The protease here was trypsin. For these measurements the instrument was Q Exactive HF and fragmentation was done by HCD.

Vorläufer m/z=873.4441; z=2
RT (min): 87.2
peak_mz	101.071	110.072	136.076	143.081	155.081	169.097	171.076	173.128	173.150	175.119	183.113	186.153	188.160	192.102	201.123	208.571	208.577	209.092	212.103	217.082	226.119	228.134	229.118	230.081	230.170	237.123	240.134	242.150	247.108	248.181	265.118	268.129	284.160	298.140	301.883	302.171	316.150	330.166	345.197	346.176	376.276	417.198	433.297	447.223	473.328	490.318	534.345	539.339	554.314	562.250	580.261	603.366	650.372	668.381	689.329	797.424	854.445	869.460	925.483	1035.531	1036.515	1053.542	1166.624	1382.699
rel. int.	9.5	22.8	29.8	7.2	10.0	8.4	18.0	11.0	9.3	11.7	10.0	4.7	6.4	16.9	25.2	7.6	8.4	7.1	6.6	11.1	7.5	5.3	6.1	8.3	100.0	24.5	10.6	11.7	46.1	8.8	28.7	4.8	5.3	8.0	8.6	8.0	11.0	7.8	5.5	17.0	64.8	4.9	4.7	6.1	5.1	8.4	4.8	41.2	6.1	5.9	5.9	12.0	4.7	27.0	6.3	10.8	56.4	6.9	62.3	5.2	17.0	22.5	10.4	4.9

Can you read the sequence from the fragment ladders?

The precursor at m/z 873.4441 with charge 2+ has a neutral mass of 1744.874 Da.

The y ladder begins at 19.018 (water plus a proton) and is read from the C-terminus:
y1 376.276: +357.258 = K(+229.16)
y2 539.339: +163.063 = Y
y3 668.381: +129.042 = E
y4 797.424: +129.043 = E
y5 854.445: +57.021 = G
y6 925.483: +71.038 = A
y7 1053.542: +128.059 = Q
y8 1166.624: +113.082 = L/I
y10 1382.699: +216.075 = a gap (could be D + T, or E + S, in either order)
Subtracting the last y ion from MH+: 363.18 = a stretch of undetermined residues

b ladder from the N-terminus, baseline proton = 1.007:
b2 265.118: +264.111 = a gap (could be T + Y, in either order)
b ion 580.261: +315.143 = a stretch of undetermined residues

From b 265.118, y 1382.699 and the neutral mass: 99.07 = V

Sequence with mass gaps: [264.111]V[216.075]LQAGEEYK[TMT6plex]. L is written for L/I.

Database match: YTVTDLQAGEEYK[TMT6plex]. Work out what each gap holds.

264.111: YT, 264.111 by calculation
216.075: TD, 216.075 by calculation
Calculated mass 1744.872 Da; observed 1744.874 Da.

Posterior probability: 0.99
Interpreted peaks:
| m/z | ion |
|---|---|
| 101.071 | Q immonium |
| 136.076 | Y immonium |
| 173.128 | int. TV-CO |
| 183.113 | int. TV-H2O |
| 201.123 | int. TV |
| 217.082 | int. TD |
| 229.118 | int. DL |
| 230.170 | cleaved tag |
| 237.123 | a2 |
| 242.150 | int. LQ |
| 247.108 | b2-H2O |
| 265.118 | b2 |
| 284.160 | int. TVT-H2O |
| 298.140 | int. VTD-H2O |
| 302.171 | int. TVT |
| 316.150 | int. VTD |
| 330.166 | int. TDL |
| 346.176 | b3-H2O |
| 376.276 | y1 |
| 417.198 | int. TVTD |
| 447.223 | b4-H2O |
| 539.339 | y2 |
| 562.250 | b5-H2O |
| 580.261 | b5 |
| 650.372 | y3-H2O |
| 668.381 | y3 |
| 797.424 | y4 |
| 854.445 | y5 |
| 925.483 | y6 |
| 1035.531 | y7-H2O |
| 1036.515 | y7-NH3 |
| 1053.542 | y7 |
| 1166.624 | y8 |
| 1382.699 | y10 |